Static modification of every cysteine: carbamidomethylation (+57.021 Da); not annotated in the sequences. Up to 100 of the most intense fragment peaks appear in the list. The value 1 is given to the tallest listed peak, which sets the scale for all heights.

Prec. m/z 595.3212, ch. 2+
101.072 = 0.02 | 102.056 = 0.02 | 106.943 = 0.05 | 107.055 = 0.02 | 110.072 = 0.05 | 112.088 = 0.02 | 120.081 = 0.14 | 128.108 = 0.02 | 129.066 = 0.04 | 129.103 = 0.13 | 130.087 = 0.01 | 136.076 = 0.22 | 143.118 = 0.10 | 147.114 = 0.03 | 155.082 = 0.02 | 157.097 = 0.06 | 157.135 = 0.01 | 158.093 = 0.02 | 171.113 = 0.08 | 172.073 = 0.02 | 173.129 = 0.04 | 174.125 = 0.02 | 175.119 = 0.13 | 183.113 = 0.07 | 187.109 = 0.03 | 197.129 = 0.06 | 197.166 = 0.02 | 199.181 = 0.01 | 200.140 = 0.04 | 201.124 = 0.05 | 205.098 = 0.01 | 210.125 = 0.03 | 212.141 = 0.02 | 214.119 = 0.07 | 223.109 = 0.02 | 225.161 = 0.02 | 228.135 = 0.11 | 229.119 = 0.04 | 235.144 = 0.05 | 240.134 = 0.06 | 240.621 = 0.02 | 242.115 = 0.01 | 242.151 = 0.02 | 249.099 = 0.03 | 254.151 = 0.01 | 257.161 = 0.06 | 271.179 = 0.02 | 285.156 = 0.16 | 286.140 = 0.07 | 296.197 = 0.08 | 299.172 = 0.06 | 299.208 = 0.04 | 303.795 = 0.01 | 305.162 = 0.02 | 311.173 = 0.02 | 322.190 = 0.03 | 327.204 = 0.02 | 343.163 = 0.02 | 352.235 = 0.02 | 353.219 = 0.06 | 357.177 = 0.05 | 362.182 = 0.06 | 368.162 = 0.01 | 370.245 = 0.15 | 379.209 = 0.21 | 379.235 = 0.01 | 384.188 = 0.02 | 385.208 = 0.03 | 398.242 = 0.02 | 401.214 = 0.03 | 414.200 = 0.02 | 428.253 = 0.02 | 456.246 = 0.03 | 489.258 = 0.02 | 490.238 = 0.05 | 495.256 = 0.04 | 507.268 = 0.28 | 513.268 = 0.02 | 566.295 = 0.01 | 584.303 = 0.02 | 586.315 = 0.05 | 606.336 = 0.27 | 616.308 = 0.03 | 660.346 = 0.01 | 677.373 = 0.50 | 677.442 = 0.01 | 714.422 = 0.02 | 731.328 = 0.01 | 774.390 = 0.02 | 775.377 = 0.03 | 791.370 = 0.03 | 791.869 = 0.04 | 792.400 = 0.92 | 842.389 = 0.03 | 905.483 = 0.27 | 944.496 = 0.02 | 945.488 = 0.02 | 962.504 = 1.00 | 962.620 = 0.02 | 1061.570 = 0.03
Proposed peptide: AGVGLDAVQGFR
Conf.: 99%
Formula: C52H84N16O16 | Mass error: +2.3 ppm | Share of listed intensity explained: 78% | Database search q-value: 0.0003 | From protein: Uncharacterized protein LOC116291996 (LOC116291996, A0A6P8HGW9) | Protein positions: 155-166 | Measured neutral mass: 1188.628 Da | Specificity: one end was not made by the enzyme | Order not shown by the fragments: A1-G2
Fragment assignments: 175.119 = y1, 322.190 = y2, 379.209 = y3, 507.268 = y4, 606.336 = y5, 677.373 = y6, 792.400 = y7, 905.483 = y8, 962.504 = y9, 1061.570 = y10, 129.066 = b2, 228.135 = b3, 285.156 = b4, 398.242 = b5, 513.268 = b6, 584.303 = b7, 158.093 = y1-NH3, 305.162 = y2-NH3, 362.182 = y3-NH3, 489.258 = y4-H2O, 490.238 = y4-NH3, 660.346 = y6-NH3, 774.390 = y7-H2O, 775.377 = y7-NH3, 944.496 = y9-H2O, 945.488 = y9-NH3, 210.125 = b3-H2O, 495.256 = b6-H2O, 566.295 = b7-H2O, 101.072 = a2, 200.140 = a3, 257.161 = a4, 370.245 = a5, 586.315 = prec-H2O(2+), 129.103 = internal GV-CO, 143.118 = internal GL-CO, 157.097 = internal GV, 171.113 = internal GL, 201.124 = internal LD-CO, 205.098 = internal GF, 214.119 = internal GVG, 229.119 = internal LD, 286.140 = internal GLD, 299.172 = internal AVQ, 327.204 = internal GVGL, 357.177 = internal GLDA, 385.208 = internal VGLD, 414.200 = internal DAVQ, 112.088 = immonium R-NH3, 120.081 = immonium F

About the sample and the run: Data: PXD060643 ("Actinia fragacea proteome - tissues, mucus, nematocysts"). In terms of species, the sample is from Actinia fragacea. Conditions of this sample: extract: SDT buffer protein extract, trypsin digest. Proteolysis: trypsin. Tandem mass spectra were obtained on Q Exactive HF by means of HCD fragmentation.